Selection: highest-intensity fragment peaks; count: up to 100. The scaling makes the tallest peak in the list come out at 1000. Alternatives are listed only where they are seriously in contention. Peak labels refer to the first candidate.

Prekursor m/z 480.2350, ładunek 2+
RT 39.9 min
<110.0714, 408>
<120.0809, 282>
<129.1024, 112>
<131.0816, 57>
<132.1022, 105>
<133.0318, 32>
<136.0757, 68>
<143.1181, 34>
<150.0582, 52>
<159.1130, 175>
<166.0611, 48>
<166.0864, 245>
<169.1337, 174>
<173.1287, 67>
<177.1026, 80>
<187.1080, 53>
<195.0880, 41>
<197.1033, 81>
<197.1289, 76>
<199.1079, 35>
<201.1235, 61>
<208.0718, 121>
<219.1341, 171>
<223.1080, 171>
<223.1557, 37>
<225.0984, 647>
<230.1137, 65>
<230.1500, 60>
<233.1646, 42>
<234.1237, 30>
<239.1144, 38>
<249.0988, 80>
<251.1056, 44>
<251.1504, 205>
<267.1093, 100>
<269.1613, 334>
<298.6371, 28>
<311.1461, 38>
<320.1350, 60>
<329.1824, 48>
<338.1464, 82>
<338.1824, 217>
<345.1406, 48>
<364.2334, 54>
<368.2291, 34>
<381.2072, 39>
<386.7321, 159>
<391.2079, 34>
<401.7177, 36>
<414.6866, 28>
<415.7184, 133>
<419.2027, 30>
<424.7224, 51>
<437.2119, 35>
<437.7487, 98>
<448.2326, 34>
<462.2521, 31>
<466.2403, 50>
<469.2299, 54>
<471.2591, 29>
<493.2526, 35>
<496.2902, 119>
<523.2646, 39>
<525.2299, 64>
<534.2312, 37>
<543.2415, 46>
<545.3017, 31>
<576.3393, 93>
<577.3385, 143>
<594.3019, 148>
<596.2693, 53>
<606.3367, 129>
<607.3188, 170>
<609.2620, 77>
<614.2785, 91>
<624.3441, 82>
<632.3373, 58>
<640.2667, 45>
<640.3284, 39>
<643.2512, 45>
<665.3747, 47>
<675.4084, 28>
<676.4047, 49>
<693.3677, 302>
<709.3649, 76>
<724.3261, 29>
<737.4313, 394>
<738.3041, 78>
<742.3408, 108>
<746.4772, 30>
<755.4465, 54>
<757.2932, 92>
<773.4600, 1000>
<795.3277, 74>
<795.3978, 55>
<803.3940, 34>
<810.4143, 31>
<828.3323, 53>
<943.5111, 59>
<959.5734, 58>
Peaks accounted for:
immonium H: 110.0714
y1: 150.0582
a2: 223.1557
y2: 251.1056
b2: 251.1504
b3: 364.2334
y8-H2O^2: 414.6866
b7: 709.3649
b8: 810.4143
Call: IHISSGNTM
Confidence in the match: 0.85
Mods: none
Molecular formula: C39H66N12O14S
Explained intensity: 9%
From protein: Intermembrane lipid transfer protein VPS13C (VPS13C, Q709C8)
Organism: Homo sapiens
Residues the ladder does not order: I1-H2, S4-N7

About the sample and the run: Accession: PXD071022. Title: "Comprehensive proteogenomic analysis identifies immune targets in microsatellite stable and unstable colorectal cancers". Species of origin: Homo sapiens. The sample: material: primary tumor tissue (colon); clinical group: colorectal adenocarcinoma; extract: HLA class I peptides (W6/32 immunoprecipitation). Enzyme: none (no digestion step). Recorded on Orbitrap Ascend.